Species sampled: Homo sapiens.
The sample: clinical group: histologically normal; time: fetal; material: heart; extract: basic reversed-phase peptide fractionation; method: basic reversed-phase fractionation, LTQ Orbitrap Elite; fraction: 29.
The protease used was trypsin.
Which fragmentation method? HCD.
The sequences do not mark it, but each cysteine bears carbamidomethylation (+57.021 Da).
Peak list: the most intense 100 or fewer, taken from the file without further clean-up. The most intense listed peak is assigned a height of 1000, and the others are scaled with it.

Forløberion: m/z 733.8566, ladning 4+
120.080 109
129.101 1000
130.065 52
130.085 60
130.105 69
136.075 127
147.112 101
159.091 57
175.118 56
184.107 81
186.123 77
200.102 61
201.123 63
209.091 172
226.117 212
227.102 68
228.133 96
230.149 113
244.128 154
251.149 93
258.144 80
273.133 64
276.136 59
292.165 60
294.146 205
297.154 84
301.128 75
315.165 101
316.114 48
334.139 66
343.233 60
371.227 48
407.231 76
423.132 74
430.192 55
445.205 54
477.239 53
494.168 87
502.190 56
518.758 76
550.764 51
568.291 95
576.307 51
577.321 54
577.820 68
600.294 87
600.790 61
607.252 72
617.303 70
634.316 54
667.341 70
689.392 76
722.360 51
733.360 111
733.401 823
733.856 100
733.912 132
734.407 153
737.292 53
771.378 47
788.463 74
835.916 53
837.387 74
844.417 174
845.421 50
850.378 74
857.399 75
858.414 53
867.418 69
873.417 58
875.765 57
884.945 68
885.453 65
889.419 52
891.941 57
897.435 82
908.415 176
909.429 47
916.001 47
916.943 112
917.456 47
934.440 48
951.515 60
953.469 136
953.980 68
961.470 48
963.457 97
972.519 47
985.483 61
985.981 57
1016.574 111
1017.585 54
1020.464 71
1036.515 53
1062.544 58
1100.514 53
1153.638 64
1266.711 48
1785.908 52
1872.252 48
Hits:
- DKADFCIIHYAGKVDYKADEWLM(ox)K (near certain)
Modified residues: oxidation on M23
Molecular formula: C133H198N32O39S2
Monoisotopic mass: 2931.3935 Da
Observed mass: 2931.397 Da
Residues whose order the peaks leave open: D1-K2, F5-C6, Y10-G12, K13-D15
Fragment assignments:
- 147.112: y1
- 294.146: y2
- 407.231: y3
- 297.154: y4++
- 722.360: y5
- 837.387: y6
- 908.415: y7
- 1036.515: y8
- 518.758: y8++
- 600.294: y9++
- 771.378: y12++
- 916.943: y15++
- 985.483: y16++
- 873.417: y21+++
- 244.128: b2
- 315.165: b3
- 430.192: b4
- 737.292: b6
- 850.378: b7
- 963.457: b8
- 1100.514: b9
- 550.764: b9++
- 867.418: b15++
- 129.101: y1-H2O
- 130.085: y1-NH3
- 230.149: y2-CH4SO
- 276.136: y2-H2O
- 343.233: y3-CH4SO
- 844.417: y7-CH4SO
- 568.291: y9-CH4SO++
- 884.945: y15-CH4SO++
- 953.469: y16-CH4SO++
- 226.117: b2-H2O
- 227.102: b2-NH3
- 858.414: b15-H2O++
- 733.856: prec++++
- 316.114: int ADE
- 334.139: int ADF
- 423.132: int DFC
- 494.168: int ADFC
- 502.190: int ADEW
- 120.080: Imm-F
- 136.075: Imm-Y
- 159.091: Imm-W
- 130.105: y1-H2O isotope
- 600.790: y9++ isotope
- 845.421: y7-CH4SO isotope
- 885.453: y15-CH4SO++ isotope
- 985.981: y16++ isotope